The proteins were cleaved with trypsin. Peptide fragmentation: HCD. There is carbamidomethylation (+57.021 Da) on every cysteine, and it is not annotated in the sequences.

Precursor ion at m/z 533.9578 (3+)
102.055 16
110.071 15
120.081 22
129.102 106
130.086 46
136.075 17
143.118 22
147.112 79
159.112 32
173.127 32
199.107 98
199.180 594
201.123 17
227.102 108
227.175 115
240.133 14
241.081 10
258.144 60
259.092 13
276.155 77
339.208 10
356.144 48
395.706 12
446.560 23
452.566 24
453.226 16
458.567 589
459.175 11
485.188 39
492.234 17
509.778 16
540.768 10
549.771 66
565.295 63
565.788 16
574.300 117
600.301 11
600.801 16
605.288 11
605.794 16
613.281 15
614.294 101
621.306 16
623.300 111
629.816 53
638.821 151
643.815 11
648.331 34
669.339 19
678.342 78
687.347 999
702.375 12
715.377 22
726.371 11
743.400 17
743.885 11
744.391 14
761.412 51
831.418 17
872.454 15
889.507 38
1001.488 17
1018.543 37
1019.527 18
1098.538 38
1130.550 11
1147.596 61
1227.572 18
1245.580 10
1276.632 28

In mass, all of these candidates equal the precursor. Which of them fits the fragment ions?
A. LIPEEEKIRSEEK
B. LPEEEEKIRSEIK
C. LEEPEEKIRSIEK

Answer: A (LIPEEEKIRSEEK). Totals of matched b and y ions: 14 for A, 2 for B and 3 for C.

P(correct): 0.99
Annotation: [(102.055, "Imm-E"), (129.102, "y1-H2O"), (130.086, "y1-NH3"), (147.112, "y1"), (199.107, "int. PE-CO"), (199.180, "a2"), (227.102, "int. PE"), (227.175, "b2"), (241.081, "int. EE-H2O"), (258.144, "y2-H2O"), (259.092, "int. EE"), (276.155, "y2"), (356.144, "int. PEE"), (458.567, "y11^3"), (485.188, "int. PEEE"), (509.778, "y8^2"), (565.295, "y9-H2O^2"), (565.788, "y9-NH3^2"), (574.300, "y9^2"), (613.281, "int. PEEEK"), (629.816, "y10-H2O^2"), (638.821, "y10^2"), (648.331, "y5"), (678.342, "y11-H2O^2"), (687.347, "y11^2"), (743.400, "y6-H2O"), (743.885, "y12^2"), (744.391, "y6-NH3"), (761.412, "y6"), (889.507, "y7"), (1018.543, "y8"), (1147.596, "y9"), (1276.632, "y10")]